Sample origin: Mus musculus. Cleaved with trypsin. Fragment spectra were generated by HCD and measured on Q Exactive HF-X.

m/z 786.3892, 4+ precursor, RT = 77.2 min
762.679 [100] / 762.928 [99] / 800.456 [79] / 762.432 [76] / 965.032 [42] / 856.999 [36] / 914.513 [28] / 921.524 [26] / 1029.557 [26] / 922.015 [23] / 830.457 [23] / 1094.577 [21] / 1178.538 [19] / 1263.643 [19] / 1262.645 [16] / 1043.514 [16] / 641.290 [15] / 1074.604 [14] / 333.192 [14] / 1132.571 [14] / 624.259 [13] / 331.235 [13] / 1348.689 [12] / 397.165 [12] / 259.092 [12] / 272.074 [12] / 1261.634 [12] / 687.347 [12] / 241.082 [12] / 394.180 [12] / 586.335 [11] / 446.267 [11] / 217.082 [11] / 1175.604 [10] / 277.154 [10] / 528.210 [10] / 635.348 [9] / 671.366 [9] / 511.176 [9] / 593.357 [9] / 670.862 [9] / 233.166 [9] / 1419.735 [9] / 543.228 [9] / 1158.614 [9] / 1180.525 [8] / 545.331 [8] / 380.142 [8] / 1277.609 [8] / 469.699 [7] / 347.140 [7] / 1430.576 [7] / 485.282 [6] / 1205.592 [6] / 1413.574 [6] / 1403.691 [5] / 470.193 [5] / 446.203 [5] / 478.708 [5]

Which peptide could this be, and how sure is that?
QMHMIGEEEESEIFGLRFPLSHVDALK
Estimated confidence: confident, 99%

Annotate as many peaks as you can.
{"331.235": "y(3)", "380.142": "b(3)-NH3", "397.165": "b(3)", "446.267": "y(4)", "469.699": "b(8)-H2O^2+", "470.193": "b(8)-NH3^2+", "478.708": "b(8)^2+", "511.176": "b(4)-NH3", "528.210": "b(4)", "543.228": "b(9)^2+", "545.331": "y(5)", "624.259": "b(5)-NH3", "641.290": "b(5)", "687.347": "y(24)^4+", "800.456": "y(14)^2+", "856.999": "y(15)^2+", "921.524": "y(16)^2+", "965.032": "y(17)^2+", "1029.557": "y(18)^2+", "1158.614": "y(20)^2+", "1178.538": "b(20)-H2O^2+", "1430.576": "b(12)"}